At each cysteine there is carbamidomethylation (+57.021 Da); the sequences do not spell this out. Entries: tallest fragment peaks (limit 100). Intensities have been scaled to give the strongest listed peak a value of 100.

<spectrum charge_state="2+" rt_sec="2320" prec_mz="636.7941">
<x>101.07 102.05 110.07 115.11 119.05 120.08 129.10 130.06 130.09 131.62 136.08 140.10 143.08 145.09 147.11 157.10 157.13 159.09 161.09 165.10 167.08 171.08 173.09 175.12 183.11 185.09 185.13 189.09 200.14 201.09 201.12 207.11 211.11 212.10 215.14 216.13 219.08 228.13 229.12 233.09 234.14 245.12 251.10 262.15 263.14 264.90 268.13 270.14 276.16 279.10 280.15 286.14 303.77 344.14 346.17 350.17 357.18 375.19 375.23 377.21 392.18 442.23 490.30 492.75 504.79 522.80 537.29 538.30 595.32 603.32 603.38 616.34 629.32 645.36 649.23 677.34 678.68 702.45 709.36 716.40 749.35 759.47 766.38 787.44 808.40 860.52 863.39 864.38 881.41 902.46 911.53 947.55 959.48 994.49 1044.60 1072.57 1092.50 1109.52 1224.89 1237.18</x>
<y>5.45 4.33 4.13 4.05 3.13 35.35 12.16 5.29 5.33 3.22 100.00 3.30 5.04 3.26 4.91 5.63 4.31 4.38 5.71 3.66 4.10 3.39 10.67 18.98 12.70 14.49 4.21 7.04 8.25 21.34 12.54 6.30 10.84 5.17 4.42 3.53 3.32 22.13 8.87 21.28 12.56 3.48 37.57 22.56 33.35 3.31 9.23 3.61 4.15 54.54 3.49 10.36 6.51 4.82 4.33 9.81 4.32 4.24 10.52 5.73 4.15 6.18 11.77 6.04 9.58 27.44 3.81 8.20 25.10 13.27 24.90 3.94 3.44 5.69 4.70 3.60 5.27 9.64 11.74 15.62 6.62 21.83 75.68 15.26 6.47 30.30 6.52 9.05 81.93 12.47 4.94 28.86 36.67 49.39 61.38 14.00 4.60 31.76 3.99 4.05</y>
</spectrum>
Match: YDLDGNGYISR, 0.99
Modified residues: none | Matched intensity: 44% | Bond coverage: 10 of 10 | Protein: Neurocalcin homolog isoform X1 (LOC116305731, A0A6P8IWQ5) | Residues: 108-118
Matched peaks: 136.08 Imm-Y, 175.12 y1+, 183.11 int IS-H2O, 201.12 int IS, 229.12 int DL, 245.12 y2-NH3+, 251.10 a2+, 262.15 y2+, 279.10 b2+, 286.14 int LDG, 344.14 int DLD, 375.23 y3+, 392.18 b3+, 538.30 y4+, 595.32 y5+, 709.36 y6+, 749.35 y7-NH3+, 766.38 y7+, 863.39 y8-H2O+, 864.38 y8-NH3+, 881.41 y8+, 994.49 y9+, 1092.50 y10-NH3+, 1109.52 y10+

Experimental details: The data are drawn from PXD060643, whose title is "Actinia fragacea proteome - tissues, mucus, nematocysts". Species: Actinia fragacea. Sample conditions: extract: SDT buffer protein extract, trypsin digest. Peptides were generated by digestion with trypsin. The instrument was Q Exactive HF.